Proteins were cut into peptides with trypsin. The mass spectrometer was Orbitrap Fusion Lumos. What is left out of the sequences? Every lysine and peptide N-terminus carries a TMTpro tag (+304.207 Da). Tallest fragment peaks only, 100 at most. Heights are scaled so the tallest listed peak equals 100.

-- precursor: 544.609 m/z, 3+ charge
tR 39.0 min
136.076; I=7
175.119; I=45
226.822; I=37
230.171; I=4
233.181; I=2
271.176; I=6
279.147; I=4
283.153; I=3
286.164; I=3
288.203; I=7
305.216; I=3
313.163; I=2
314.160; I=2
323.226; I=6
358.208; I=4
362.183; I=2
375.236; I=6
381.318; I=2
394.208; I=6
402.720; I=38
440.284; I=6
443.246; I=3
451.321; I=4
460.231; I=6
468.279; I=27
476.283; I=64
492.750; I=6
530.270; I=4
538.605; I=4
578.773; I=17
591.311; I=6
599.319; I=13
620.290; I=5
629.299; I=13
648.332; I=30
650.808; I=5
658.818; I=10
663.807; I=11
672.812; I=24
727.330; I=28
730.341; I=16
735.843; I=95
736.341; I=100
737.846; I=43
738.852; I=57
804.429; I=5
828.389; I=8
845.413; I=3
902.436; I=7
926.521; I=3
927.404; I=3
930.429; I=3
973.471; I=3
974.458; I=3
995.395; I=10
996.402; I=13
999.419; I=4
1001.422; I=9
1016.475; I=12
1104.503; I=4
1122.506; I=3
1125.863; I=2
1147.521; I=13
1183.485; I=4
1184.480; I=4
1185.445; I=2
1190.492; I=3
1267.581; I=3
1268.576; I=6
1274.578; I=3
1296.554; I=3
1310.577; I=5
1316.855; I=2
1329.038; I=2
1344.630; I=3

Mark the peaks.
136.08 = immonium Y | 175.12 = y1 | 271.18 = y2-NH3 | 288.20 = y2 | 305.22 = intact tag | 358.21 = y3-NH3 | 375.24 = y3 | 394.21 = y7-NH3++ | 402.72 = y7++ | 440.28 = a1 | 460.23 = y8++ | 468.28 = b1 | 476.28 = y4 | 492.75 = b5++ | 538.61 = precursor-H2O+++ | 578.77 = b7++ | 591.31 = y5 | 599.32 = b2 | 620.29 = b8-H2O++ | 629.30 = b8++ | 648.33 = y6 | 663.81 = b9-H2O++ | 672.81 = b9++ | 804.43 = y7 | 828.39 = b4 | 902.44 = y8-NH3 | 1016.48 = y9-NH3 | 1147.52 = y10-NH3 | 1344.63 = b9

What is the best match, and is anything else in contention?
#1 YMNDRGDTSIR: 99%

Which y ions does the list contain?
y1, y2, y3, y4, y5, y6, y7 and y8.

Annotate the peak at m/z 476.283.
The ion observed at m/z 476.283 is y4. It represents the last 4 residues (TSIR), charge 1+.